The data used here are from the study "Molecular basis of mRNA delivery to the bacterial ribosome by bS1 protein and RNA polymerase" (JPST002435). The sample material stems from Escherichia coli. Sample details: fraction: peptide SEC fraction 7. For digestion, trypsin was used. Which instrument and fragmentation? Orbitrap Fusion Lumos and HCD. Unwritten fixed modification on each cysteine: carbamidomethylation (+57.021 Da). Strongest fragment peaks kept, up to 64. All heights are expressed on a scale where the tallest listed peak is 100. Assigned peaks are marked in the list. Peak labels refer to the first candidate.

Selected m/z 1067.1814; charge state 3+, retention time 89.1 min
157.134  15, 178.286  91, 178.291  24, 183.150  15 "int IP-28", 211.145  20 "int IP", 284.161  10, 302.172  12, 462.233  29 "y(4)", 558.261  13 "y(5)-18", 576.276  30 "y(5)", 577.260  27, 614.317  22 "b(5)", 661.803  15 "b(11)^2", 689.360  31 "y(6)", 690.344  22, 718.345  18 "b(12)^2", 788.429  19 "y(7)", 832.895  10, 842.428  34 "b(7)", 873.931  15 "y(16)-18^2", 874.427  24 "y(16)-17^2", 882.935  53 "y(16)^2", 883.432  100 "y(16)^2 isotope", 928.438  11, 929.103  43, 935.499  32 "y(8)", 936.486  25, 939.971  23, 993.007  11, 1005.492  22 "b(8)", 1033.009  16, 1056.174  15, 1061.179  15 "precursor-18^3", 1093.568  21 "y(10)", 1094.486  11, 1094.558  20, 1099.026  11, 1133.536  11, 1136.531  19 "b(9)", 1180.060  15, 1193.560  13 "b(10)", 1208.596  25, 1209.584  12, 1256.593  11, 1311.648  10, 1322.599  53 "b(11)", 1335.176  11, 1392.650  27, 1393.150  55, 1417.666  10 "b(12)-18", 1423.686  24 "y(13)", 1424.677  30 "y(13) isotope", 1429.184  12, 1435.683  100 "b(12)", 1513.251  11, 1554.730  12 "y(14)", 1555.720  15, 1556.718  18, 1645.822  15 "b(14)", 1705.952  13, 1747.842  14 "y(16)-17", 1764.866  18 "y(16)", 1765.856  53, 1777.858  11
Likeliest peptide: DIKEQEVYMGEIPLMTDNGTFVINGTER 98%
Monoisotopic mass: 3198.5213 Da
Precursor error: +0.3 ppm
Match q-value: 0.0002
Source protein: DNA-directed RNA polymerase subunit beta (rpoB, P0A8V4)
Location: 116-143
Protein's organism: Escherichia coli
Measured neutral mass: 3198.522 Da
Stretches of unproven order: D1-Q5, E6-V7, P13-L14, T16-N18, G19-T20, G25-R28